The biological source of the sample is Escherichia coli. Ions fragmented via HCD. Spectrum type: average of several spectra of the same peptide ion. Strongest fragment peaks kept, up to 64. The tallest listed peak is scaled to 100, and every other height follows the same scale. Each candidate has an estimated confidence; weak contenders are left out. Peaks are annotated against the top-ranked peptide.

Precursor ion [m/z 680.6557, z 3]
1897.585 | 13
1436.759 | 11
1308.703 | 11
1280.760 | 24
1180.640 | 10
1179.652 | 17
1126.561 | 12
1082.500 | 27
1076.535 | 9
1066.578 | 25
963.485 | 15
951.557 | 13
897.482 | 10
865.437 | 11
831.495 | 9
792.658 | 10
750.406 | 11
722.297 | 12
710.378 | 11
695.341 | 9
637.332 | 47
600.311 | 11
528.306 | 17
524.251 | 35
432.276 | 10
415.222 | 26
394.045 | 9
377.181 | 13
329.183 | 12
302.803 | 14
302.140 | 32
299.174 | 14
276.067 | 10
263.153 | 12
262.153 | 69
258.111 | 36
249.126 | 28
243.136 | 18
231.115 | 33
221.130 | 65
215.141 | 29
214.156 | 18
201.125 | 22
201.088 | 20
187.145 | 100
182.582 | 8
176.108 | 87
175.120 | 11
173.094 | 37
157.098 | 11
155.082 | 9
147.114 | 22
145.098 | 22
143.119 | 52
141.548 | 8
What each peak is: 175.120 = y1; 262.153 = y2; 377.181 = y3; 524.251 = y4; 637.332 = y5; 865.437 = y7; 1082.500 = y9; 173.094 = b2; 302.140 = b3; 415.222 = b4; 528.306 = b5; 155.082 = b2-H2O; 710.378 = b7-NH3; 145.098 = a2; 263.153 = y2 M+1
Potential peptides:
* TAEIIAQAC(+57.02)GC(+57.02)DIIFDSR (prob. 99%)
Modifications: carbamidomethylation on C9 and carbamidomethylation on C11 | Calculated monoisotopic mass: 2038.9452 Da | Explained intensity: 31% | Protein match: Probable phosphoglycerate mutase GpmB (gpmB, P0A7A2) | Taxon: Escherichia coli